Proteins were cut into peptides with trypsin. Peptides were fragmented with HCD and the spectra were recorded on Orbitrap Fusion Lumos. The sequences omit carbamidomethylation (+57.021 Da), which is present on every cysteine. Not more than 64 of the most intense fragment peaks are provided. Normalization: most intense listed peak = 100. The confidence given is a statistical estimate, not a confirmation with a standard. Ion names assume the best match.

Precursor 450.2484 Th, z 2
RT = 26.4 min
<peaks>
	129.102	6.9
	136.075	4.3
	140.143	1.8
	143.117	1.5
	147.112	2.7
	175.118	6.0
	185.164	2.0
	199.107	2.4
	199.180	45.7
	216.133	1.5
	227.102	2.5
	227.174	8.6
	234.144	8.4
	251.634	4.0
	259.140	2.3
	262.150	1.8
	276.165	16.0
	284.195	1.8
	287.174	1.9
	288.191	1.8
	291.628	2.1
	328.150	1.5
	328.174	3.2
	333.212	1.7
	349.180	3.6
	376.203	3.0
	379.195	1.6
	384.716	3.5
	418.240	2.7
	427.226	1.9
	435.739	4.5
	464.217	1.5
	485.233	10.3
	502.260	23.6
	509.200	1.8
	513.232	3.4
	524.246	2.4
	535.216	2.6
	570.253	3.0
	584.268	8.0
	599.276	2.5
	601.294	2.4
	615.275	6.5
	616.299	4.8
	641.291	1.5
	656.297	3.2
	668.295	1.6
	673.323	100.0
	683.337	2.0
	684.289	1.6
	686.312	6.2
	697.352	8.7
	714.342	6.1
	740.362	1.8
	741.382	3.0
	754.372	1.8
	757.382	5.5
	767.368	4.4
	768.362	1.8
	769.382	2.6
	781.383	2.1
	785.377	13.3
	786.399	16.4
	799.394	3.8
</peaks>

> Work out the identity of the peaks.
175.118 = y1 +R; 276.165 = y2 +T; 502.260 = y4 +PE; 251.634 = y4^2; 616.299 = y5 +N; 673.323 = y6 +G; 786.399 = y7 +I; 227.174 = b2 +LI; 284.195 = b3 +G; 259.140 = y2-NH3; 485.233 = y4-NH3; 599.276 = y5-NH3; 656.297 = y6-NH3; 769.382 = y7-NH3; 199.180 = a2; 199.107 = int. PE-CO; 227.102 = int. PE; 328.150 = int. PET

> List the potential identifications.
1. LIGNPETR, 99%

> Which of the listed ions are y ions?
y1, y2, y4, y5, y6 and y7.

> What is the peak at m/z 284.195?
m/z 284.195 is labelled b3, which refers to the first 3 residues (LIG), charge 1+.

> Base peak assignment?
The signal at m/z 673.323 corresponds to y6, namely the last 6 residues (GNPETR), charge 1+.